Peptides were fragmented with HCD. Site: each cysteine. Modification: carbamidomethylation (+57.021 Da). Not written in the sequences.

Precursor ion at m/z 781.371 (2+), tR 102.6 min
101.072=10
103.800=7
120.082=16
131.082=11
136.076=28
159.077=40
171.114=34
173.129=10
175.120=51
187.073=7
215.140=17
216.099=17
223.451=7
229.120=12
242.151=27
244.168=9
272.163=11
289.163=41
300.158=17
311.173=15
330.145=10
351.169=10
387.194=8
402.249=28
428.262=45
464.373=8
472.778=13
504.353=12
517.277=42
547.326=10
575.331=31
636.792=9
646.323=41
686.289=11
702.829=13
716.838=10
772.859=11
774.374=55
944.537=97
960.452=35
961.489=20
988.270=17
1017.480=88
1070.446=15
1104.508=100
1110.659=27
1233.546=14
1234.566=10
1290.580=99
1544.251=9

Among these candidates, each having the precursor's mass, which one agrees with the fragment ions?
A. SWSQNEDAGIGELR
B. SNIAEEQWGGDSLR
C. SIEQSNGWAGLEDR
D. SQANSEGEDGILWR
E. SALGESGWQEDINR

Select E (SALGESGWQEDINR). Matched b and y ions: 1 for A, 1 for B, 3 for C, 2 for D and 13 for E.

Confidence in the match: secure
Fragment annotation: 175.120 is y(1), 289.163 is y(2), 402.249 is y(3), 517.277 is y(4), 646.323 is y(5), 774.374 is y(6), 960.452 is y(7), 1017.480 is y(8), 1104.508 is y(9), 1233.546 is y(10), 1290.580 is y(11), 159.077 is b(2), 272.163 is b(3), 636.792 is y(11)-H2O 2+, 311.173 is b(4)-H2O, 131.082 is a(2), 244.168 is a(3), 772.859 is p-NH3 2+, 171.114 is internal LG, 187.073 is internal GE, 229.120 is internal DI, 242.151 is internal ALG, 300.158 is internal LGE, 101.072 is Q immonium